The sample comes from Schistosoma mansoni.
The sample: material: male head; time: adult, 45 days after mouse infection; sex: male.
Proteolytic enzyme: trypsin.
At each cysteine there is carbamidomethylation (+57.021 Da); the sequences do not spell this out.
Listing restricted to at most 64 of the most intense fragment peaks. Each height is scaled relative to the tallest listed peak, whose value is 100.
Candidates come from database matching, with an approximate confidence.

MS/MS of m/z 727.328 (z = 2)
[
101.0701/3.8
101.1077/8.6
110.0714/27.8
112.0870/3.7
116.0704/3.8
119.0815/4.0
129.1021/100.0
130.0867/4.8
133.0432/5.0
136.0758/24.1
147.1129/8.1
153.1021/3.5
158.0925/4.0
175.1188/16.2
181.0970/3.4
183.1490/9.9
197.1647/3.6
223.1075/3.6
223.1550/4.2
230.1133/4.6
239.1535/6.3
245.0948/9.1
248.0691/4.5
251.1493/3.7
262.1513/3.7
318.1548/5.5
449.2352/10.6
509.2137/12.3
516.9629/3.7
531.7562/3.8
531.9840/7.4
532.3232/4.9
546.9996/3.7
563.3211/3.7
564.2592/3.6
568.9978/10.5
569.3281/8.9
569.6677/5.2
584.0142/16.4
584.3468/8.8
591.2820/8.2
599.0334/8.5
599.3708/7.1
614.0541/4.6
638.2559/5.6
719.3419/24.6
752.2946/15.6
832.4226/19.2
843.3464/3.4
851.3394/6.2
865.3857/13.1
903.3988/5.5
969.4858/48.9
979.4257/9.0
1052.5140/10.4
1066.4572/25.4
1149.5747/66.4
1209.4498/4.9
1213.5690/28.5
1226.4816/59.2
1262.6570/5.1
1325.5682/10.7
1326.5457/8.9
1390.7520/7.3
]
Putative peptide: KVCSNLNESCSR, high
PTMs: only the fixed ones; Chemical formula: C55H96N20O22S2; Explained intensity: 24%; Organism: Schistosoma mansoni; Observed mass: 1452.641 Da; Residues the ladder does not order: S9-C10
Peaks accounted for: 1226.4816 -> y10, 1066.4572 -> y9, 175.1188 -> y1, 752.2946 -> y6, 865.3857 -> y7, 509.2137 -> y4, 1325.5682 -> y11, 979.4257 -> y8, 101.1077 -> a1, 638.2559 -> y5, 133.0432 -> immonium C(cam), 158.0925 -> y1-NH3, 112.0870 -> immonium R-NH3, 262.1513 -> y2